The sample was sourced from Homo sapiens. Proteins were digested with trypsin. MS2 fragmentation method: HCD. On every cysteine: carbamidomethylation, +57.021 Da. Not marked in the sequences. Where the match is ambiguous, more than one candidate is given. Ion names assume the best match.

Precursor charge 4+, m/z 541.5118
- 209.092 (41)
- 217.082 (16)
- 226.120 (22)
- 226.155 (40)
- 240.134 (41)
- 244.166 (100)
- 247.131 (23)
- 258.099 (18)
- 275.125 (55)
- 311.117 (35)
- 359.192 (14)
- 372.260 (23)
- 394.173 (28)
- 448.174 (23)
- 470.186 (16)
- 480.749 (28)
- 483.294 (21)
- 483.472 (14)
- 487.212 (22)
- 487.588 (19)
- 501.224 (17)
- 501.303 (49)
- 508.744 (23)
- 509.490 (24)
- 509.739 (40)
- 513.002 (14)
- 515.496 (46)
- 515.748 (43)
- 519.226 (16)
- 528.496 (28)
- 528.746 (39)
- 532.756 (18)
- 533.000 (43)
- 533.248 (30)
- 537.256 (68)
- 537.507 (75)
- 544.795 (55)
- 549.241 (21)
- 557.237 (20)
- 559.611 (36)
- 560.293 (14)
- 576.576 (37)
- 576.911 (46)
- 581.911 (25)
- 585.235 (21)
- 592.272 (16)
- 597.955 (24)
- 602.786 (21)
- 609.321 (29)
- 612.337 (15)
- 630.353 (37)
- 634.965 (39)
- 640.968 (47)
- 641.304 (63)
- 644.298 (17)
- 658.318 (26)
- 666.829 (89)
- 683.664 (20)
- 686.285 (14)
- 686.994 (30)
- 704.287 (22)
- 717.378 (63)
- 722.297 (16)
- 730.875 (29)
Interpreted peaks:
480.749 → y(7)++
544.795 → y(8)++
609.321 → y(9)++
666.829 → y(10)++
730.875 → y(11)++
487.588 → y(11)+++
559.611 → y(13)+++
597.955 → y(14)+++
640.968 → y(15)+++
683.664 → y(16)+++
513.002 → y(16)++++
487.212 → b(4)
658.318 → y(10)-NH3++
226.120 → b(2)-NH3
470.186 → b(4)-NH3
537.256 → parent-NH3++++
537.507 → parent-NH3++++ iso1
641.304 → y(15)+++ iso1
Candidate sequences:
1. NKEDSEKDEKRDEERQK (confidence 0.99)
Chemical formula: C85H143N29O37
Theoretical neutral mass: 2162.0200 Da
Share of listed intensity explained: 33%
Backbone bonds with an ion: 9 of 16
Neutral mass: 2162.018 Da
Stretches of unproven order: S5-E6, R11-K17